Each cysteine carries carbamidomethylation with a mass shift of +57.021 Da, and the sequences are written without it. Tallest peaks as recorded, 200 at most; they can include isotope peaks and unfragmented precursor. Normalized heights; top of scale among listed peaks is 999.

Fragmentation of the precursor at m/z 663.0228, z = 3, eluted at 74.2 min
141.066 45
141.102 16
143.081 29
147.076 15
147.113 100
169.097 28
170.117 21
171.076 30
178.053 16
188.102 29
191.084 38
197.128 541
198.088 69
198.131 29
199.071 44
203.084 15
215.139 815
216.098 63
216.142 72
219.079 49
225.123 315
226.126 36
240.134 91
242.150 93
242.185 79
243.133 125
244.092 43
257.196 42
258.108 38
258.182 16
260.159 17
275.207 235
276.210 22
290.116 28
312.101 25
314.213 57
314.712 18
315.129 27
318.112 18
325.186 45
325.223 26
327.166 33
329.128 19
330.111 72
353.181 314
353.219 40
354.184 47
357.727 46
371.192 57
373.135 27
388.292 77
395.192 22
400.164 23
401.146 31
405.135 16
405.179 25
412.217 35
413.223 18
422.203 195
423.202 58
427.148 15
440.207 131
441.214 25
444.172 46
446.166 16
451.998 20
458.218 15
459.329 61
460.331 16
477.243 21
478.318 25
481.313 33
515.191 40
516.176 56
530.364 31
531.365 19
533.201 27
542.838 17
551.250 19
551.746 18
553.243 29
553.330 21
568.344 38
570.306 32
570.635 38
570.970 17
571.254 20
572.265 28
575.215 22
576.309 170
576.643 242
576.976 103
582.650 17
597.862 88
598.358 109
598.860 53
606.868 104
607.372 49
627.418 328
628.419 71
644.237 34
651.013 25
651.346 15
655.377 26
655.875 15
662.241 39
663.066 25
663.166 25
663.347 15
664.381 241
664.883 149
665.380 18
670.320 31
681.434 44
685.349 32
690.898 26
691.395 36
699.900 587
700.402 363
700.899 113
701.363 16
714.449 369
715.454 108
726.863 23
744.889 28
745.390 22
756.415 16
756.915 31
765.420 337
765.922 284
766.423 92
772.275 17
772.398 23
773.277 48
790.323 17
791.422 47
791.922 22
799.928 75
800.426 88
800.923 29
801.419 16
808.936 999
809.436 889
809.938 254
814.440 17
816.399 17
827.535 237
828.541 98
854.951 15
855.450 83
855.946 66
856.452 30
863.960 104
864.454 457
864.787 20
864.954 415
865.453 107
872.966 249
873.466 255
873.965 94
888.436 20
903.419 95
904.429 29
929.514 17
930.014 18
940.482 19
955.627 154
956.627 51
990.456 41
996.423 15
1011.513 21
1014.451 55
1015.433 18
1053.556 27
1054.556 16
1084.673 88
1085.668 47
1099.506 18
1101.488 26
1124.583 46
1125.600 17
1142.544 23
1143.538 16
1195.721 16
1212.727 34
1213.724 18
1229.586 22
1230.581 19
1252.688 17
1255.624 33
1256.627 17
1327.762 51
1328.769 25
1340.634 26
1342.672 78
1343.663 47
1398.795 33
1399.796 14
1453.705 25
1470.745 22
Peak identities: y(1)+ (147.113), y(2)+ (275.207), y(3)+ (388.292), y(4)+ (459.329), y(5)+ (530.364), y(6)+ (627.418), y(6)++ (314.213), y(7)+ (714.449), y(7)++ (357.727), y(8)+ (827.535), y(9)+ (955.627), y(9)++ (478.318), y(10)+ (1084.673), y(10)++ (542.838), y(11)+ (1212.727), y(11)++ (606.868), y(12)+ (1327.762), y(13)+ (1398.795), y(13)++ (699.900), y(14)++ (765.420), y(15)++ (808.936), y(16)++ (872.966), y(17)++ (929.514), b(2)+ (243.133), b(3)+ (371.192), y(2)-H2O+ (257.196), y(2)-NH3+ (258.182), y(11)-H2O++ (597.862), y(11)-NH3++ (598.358), y(12)-H2O++ (655.377), y(13)-H2O++ (690.898), y(14)-H2O++ (756.415), y(15)-H2O++ (799.928), y(15)-NH3++ (800.426), y(16)-H2O++ (863.960), y(16)-NH3++ (864.454), b(2)-H2O+ (225.123), b(3)-H2O+ (353.181), b(5)-H2O+ (571.254), a(2)+ (215.139), internal-PA-CO (141.102), internal-AA (143.081), internal-PA (169.097), internal-QS-CO (188.102), internal-SM-CO (191.084), internal-QS-H2O (198.088), internal-MA (203.084), internal-QS (216.098), internal-SM (219.079), internal-PAA (240.134), internal-LQ (242.150), internal-KI (242.185), internal-DQ (244.092), internal-QE (258.108), internal-SMA (290.116), internal-ADQ (315.129), internal-MAD (318.112), internal-SPAA (327.166), internal-PAAL (353.219), internal-DQE (373.135), internal-ADQE (444.172), internal-PAALK (481.313), a(2)+ M+1 (216.142), b(2)-H2O+ M+1 (226.126), y(2)+ M+1 (276.210), y(6)++ M+1 (314.712), b(3)-H2O+ M+1 (354.184), y(4)+ M+1 (460.331), y(5)+ M+1 (531.365), y(11)-NH3++ M+1 (598.860), y(11)++ M+1 (607.372), y(6)+ M+1 (628.419), y(12)-H2O++ M+1 (655.875), y(13)-H2O++ M+1 (691.395), y(13)++ M+1 (700.402), y(13)++ M+2 (700.899), y(7)+ M+1 (715.454), y(14)++ M+1 (765.922), y(14)++ M+2 (766.423), y(15)-NH3++ M+1 (800.923), y(15)-NH3++ M+2 (801.419), y(15)++ M+1 (809.436), y(15)++ M+2 (809.938), y(8)+ M+1 (828.541), y(16)-NH3++ M+1 (864.954), y(16)-NH3++ M+2 (865.453), y(16)++ M+1 (873.466), y(16)++ M+2 (873.965), y(17)++ M+1 (930.014), y(9)+ M+1 (956.627), y(10)+ M+1 (1085.668), y(11)+ M+1 (1213.724), y(12)+ M+1 (1328.769), y(13)+ M+1 (1399.796)
Shortlist:
#1 ELQSMADQEKISPAALKK | 0.99
Formula: C85H147N23O29S
Precursor mass error: +0.5 ppm
Intensity explained: 72%
Backbone bonds with an ion: 17 of 17
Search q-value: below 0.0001
Source protein: Pyrroline-5-carboxylate reductase 2 (PYCR2, Q96C36)
Position in protein: 267-284
Taxon: Homo sapiens

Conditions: Species in the dataset: Homo sapiens and Mus musculus. Proteins were digested with trypsin. For these measurements the instrument was Q Exactive.